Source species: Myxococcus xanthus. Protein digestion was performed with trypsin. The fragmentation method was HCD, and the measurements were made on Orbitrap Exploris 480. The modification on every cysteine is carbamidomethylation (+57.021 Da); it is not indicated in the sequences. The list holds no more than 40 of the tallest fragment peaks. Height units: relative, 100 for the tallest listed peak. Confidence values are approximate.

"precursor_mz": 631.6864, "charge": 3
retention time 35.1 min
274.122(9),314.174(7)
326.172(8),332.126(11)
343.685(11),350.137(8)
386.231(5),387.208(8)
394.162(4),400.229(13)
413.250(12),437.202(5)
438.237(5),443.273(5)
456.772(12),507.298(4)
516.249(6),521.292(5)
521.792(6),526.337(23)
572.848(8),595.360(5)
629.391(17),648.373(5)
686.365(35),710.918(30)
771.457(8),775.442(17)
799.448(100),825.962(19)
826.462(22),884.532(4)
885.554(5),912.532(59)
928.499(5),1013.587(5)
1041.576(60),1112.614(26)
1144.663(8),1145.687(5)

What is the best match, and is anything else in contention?
  EITEYLNLLRPIYQK: confident

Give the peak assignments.
438.237 y3
648.373 y5
572.848 y9²⁺
629.391 y10²⁺
710.918 y11²⁺
775.442 y12²⁺
825.962 y13²⁺
326.172 b3-H2O
826.462 y13²⁺ 13C